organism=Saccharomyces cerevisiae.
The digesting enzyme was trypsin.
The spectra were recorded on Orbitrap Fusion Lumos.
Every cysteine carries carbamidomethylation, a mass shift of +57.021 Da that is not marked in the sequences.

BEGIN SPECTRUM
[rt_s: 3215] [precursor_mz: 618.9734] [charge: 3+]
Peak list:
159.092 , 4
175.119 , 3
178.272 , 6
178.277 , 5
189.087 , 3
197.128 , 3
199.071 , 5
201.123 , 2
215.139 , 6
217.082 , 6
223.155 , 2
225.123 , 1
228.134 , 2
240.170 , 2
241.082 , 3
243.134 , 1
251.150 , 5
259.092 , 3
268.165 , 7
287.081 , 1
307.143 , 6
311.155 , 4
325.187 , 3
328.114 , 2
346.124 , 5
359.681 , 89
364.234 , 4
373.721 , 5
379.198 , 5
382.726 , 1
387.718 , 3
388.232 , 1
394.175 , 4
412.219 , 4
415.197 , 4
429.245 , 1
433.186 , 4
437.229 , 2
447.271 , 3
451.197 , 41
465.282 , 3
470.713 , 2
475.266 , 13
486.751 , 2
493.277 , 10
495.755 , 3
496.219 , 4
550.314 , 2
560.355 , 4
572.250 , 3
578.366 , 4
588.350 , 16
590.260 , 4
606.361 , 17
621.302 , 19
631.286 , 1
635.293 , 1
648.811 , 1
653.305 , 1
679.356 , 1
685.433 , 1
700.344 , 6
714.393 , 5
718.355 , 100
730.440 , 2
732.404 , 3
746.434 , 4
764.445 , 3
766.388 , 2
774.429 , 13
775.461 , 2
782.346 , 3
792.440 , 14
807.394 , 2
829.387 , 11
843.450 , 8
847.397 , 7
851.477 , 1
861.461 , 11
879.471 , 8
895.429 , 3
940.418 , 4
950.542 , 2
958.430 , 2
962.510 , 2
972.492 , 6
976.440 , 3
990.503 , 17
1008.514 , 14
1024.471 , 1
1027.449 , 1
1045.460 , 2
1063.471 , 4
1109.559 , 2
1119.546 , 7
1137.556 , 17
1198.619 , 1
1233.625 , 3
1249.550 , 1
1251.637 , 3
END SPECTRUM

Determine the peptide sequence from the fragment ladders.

The 3+ precursor ion, m/z 618.9734, has neutral mass 1853.898 Da.

y ions read from the C-terminal end; the starting point is water plus a proton (19.018):
y2 307.143: +288.125 = possibly C(+57.02) + K
y3 394.175: +87.032 = S
y4 451.197: +57.022 = G
y(n) 621.302: +170.105 = possibly A + V, or G + L/I
y(n) 718.355: +97.053 = P
y(n) 847.397: +129.042 = E
y(n) 976.440: +129.043 = E
y(n) 1063.471: +87.031 = S
y(n) 1249.550: +186.079 = W
Intact peptide (MH+) less the final y ion: 605.36 = a gap, left open

b series read N-terminus first; origin at a proton (1.007):
b2 243.134: +242.127 = possibly E + L/I, or K + N
b4 493.277: +250.143 = possibly H + L/I
b5 606.361: +113.084 = L/I
b6 792.440: +186.079 = W
b7 879.471: +87.031 = S
b8 1008.514: +129.043 = E
b9 1137.556: +129.042 = E

Together the steps give <gap 242.127><gap 250.143>LWSEEP<gap 170.105>GS<gap 288.125>, with each open stretch written as its mass. L = Leu or Ile.

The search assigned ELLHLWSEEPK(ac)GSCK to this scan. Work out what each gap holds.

242.127: EL, 242.127 by calculation
250.143: LH, 250.143 by calculation
170.105: K(ac), 170.106 by calculation
288.125: C(cam)K, 288.126 by calculation
The peptide's calculated mass is 1853.898 Da.

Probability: 0.90
Matched peaks:
159.092 → immonium W
189.087 → internal SE-CO
199.071 → internal SE-H2O
215.139 → a2
217.082 → internal SE
223.155 → internal LH-CO
225.123 → b2-H2O
228.134 → internal K(ac)G
240.170 → internal PK(ac)-CO
241.082 → internal EE-H2O
243.134 → b2
251.150 → internal LH
259.092 → internal EE
268.165 → internal PK(ac)
307.143 → y2
311.155 → y5++
325.187 → internal PK(ac)G
328.114 → internal SEE-H2O
346.124 → internal SEE
359.681 → y6++
364.234 → internal LLH
387.718 → b6-H2O++
394.175 → y3
412.219 → internal PK(ac)GS
415.197 → y7-H2O++
433.186 → y4-H2O
437.229 → internal HLW
451.197 → y4
465.282 → a4
475.266 → b4-H2O
493.277 → b4
495.755 → b8-H2O++
550.314 → internal LHLW
572.250 → internal PK(ac)GSC
578.366 → a5
588.350 → b5-H2O
606.361 → b5
621.302 → y5
700.344 → y6-H2O
718.355 → y6
764.445 → a6
774.429 → b6-H2O
792.440 → b6
829.387 → y7-H2O
847.397 → y7
851.477 → a7
861.461 → b7-H2O
879.471 → b7
958.430 → y8-H2O
976.440 → y8
990.503 → b8-H2O
1008.514 → b8
1045.460 → y9-H2O
1063.471 → y9
1109.559 → a9
1119.546 → b9-H2O
1137.556 → b9
1249.550 → y10